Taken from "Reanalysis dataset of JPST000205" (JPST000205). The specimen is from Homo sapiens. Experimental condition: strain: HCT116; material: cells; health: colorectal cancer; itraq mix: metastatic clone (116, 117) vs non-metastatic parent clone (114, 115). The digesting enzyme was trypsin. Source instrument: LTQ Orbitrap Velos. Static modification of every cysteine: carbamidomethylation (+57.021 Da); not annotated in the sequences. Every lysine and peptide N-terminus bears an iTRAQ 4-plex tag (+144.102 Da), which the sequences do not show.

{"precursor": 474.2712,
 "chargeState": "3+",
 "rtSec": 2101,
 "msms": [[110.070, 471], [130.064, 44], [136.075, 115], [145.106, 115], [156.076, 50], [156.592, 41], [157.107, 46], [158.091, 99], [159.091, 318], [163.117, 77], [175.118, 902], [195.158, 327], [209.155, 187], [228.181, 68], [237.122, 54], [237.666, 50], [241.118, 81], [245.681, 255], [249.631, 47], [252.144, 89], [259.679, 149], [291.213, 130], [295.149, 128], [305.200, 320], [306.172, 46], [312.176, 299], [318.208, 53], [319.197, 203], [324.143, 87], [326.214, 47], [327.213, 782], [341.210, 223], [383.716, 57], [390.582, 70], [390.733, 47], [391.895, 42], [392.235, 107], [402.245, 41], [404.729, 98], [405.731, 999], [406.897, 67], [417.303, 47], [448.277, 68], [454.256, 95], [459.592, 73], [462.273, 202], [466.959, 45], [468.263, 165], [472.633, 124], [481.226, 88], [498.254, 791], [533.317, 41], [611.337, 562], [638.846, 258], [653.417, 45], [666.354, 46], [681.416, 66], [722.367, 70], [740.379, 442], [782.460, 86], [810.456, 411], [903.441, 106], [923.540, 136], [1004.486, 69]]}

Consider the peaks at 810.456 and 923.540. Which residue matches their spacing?
Between the peaks lies a gap of 113.084, matching leucine or isoleucine (L/I), for which the residue mass is 113.084.

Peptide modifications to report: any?
None to report.

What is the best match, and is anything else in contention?
KTYEIWHR
Estimated probability: 99%

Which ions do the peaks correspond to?
imm H 110.070
imm Y 136.075
intact tag 145.106
y2 2+ 156.592
y1-H2O 157.107
y1-NH3 158.091
imm W 159.091
y1 175.118
b1 2+ 209.155
y3-NH3 2+ 241.118
y3 2+ 249.631
b2 2+ 259.679
y2-NH3 295.149
y4 2+ 306.172
y2 312.176
int WH 324.143
b3 2+ 341.210
b4 2+ 405.731
b1 417.303
b5 2+ 462.273
prec-H2O 3+ 468.263
y3-NH3 481.226
y3 498.254
y4 611.337
a3 653.417
b3 681.416
y5-H2O 722.367
y5 740.379
a4 782.460
b4 810.456
y6 903.441
b5 923.540
y7 1004.486

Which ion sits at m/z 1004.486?
m/z 1004.486 = y7; the last 7 residues (TYEIWHR), charge 1+.